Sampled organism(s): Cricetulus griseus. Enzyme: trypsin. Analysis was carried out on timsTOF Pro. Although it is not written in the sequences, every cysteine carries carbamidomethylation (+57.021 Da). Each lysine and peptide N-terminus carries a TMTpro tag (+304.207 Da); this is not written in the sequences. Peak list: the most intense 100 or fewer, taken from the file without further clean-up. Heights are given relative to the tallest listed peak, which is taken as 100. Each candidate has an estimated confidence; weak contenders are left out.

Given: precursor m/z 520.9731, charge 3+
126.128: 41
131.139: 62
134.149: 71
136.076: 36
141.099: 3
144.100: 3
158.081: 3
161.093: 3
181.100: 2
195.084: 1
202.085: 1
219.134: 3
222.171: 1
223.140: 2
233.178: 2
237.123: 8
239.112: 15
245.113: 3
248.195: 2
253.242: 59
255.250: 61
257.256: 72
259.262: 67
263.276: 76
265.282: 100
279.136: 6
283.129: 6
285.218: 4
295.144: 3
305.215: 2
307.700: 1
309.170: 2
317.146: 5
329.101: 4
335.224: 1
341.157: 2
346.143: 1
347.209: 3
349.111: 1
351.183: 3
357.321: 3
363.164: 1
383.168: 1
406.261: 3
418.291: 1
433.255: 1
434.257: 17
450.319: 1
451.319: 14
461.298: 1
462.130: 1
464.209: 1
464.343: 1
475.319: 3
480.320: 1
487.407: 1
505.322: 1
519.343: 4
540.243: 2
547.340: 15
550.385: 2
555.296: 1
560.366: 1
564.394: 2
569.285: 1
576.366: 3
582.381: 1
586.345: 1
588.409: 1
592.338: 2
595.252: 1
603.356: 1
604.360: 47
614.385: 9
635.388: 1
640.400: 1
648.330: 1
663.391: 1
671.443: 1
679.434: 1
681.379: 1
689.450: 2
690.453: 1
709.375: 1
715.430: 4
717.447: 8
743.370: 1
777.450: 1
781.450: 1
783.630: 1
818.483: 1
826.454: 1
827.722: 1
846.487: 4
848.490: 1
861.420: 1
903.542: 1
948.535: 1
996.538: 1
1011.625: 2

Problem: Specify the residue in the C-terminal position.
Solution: It is lysine (K).

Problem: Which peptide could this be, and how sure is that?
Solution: ELGIETYK
Certainty: 0.85
Close rivals: ELGLETYK (prob. 0.10)
The sequence fits with Ile and with Leu.

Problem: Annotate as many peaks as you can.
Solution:
134.149,reporter ion
131.139,reporter ion
604.360,b3
126.128,reporter ion
136.076,immonium Y
434.257,b1
547.340,b2
451.319,y1
614.385,y2
717.447,b4
519.343,a2
715.430,y3
846.487,b5
576.366,a3
406.261,a1
689.450,a4
305.215,whole tag
826.454,y4-H2O
690.453,a4 isotope
586.345,b3-H2O

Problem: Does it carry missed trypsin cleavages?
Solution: Zero.

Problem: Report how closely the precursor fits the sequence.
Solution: Calculation gives m/z 520.9758, hence an error of -5.2 ppm.